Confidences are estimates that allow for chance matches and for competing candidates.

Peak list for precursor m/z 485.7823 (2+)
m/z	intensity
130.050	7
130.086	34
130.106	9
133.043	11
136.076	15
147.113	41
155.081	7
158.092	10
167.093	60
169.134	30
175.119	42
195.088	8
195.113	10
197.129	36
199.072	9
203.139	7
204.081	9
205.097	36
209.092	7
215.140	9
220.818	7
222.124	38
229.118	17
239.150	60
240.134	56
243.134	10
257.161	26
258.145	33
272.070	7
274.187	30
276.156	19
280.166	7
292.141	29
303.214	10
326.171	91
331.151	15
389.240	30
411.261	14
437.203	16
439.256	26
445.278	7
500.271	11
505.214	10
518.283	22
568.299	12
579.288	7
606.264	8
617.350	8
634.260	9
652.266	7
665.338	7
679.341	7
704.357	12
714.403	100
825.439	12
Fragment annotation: 147.113 y1 +K | 276.156 y2 +E | 389.240 y3 +I | 518.283 y4 +E | 617.350 y5 +V | 714.403 y6 +P | 257.161 b2 +KQ | 130.086 y1-17 | 258.145 y2-18 | 500.271 y4-18 | 825.439 y7-17 | 239.150 b2-18 | 240.134 b2-17 | 326.171 int(PVE) | 439.256 int(PVEI) | 568.299 int(PVEIE)
What it could be: {"KQPVEIEK": "99%"}
Molecular formula: C43H75N11O14; Theoretical neutral mass: 969.5495 Da; Error: +0.6 ppm; Backbone bonds with an ion: 6 of 7; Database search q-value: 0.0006; From protein: Haptoglobin (LOC100067869, F6XWM5); Position in protein: 188-195

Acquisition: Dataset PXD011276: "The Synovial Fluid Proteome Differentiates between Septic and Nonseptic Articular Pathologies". Organism(s): Equus caballus. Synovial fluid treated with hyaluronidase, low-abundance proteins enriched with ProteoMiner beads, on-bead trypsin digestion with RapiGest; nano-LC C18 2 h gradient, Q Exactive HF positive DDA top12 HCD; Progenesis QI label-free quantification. Sample conditions: material: synovial fluid; health: osteochondrosis; extract: ProteoMiner low-abundance protein enrichment, on-bead tryptic digest. Digestion protease: trypsin.